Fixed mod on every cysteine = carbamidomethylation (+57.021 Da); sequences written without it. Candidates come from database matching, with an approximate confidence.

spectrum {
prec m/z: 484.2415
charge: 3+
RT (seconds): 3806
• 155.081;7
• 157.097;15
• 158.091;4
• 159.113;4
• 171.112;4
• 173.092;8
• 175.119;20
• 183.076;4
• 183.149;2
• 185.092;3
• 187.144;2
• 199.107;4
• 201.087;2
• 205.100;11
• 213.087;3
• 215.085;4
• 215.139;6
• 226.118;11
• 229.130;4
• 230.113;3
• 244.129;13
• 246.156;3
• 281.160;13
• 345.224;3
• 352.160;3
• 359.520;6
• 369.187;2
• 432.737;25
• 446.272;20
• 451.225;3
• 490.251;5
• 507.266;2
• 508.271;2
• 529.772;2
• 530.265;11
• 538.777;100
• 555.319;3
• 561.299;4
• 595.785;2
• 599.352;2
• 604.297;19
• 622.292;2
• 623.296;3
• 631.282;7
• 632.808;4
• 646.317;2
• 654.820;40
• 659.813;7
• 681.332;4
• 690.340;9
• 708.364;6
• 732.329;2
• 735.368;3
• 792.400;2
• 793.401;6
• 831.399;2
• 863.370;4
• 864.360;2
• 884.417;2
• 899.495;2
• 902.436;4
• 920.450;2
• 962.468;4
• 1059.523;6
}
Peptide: AATMPDRFDTVAR
Estimated confidence: 0.99
PTMs: none
Molecular formula: C61H99N19O20S
Calculated mass: 1449.7034 Da
Mass error: -0.5 ppm
Bonds covered: 12 of 12
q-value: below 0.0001
Protein's organism: Ruegeria pomeroyi
Ion assignments:
158.091: y1-NH3
171.112: VA internal
175.119: y1
185.092: PD-CO internal
213.087: PD internal
226.118: b3-H2O
229.130: y2-NH3
244.129: b3
246.156: y2
345.224: y3
369.187: PDR internal
432.737: y7++
446.272: y4
490.251: y8++
529.772: y9-H2O++
530.265: y9-NH3++
538.777: y9++
561.299: y5
595.785: y10-NH3++
604.297: y10++
631.282: PDRFD internal
654.820: y11++
681.332: y12-H2O++
690.340: y12++
708.364: y6
732.329: PDRFDT internal
962.468: y8-NH3
1059.523: y9-NH3
Further peaks fit a co-eluting peptide: TAGLDAFNR (2+, m/z 482.75): b2 173.092, b3 230.113, y4 507.266, y5 622.292, y7 792.400

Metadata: Species listed for the study: Alteromonas macleodii and Ruegeria pomeroyi DSS-3. Sample conditions: strain: DSS-3; material: cells; medium: acetate. Protease used: trypsin. The peptides were measured on Orbitrap Fusion.